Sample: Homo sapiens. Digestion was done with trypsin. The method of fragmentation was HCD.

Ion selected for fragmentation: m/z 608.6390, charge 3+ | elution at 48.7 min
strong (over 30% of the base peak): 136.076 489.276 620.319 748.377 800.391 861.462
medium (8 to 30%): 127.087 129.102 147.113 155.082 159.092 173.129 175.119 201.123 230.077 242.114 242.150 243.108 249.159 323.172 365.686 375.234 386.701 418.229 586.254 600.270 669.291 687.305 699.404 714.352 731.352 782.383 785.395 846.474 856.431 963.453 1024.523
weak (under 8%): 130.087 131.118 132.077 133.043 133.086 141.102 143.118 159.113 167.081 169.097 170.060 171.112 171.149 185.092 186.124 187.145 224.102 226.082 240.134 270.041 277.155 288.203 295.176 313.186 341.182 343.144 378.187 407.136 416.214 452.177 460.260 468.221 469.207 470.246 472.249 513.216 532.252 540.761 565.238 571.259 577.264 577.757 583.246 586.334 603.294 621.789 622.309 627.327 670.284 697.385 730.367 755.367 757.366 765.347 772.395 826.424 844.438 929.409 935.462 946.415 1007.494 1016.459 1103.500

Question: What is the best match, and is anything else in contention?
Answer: [Carbamyl]-ENAKNSLYLQMNSLR
Confidence: 0.99

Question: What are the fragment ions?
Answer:
Imm-Y	136.076
y6	748.377
y5	620.319
y4	489.276
y7	861.462
b7	800.391
b6	687.305
y8	1024.523
b8	963.453
y6-NH3	731.352
y1	175.119
int. LY-CO	249.159
b7-H2O	782.383
y3	375.234
int. SL-CO	173.129
y6-H2O²⁺	365.686
int. LQ	242.150
int. SL	201.123
b6-H2O	669.291
b5	600.270
a7	772.395
int. LY	277.155
b6-NH3	670.284
y8-NH3	1007.494
y7-NH3	844.438
b4-H2O	468.221
y4-NH3	472.249
b4-NH3	469.207
a8	935.462
y6-H2O	730.367
y5-NH3	603.294
y14²⁺	826.424
y2	288.203
b5-NH3	583.246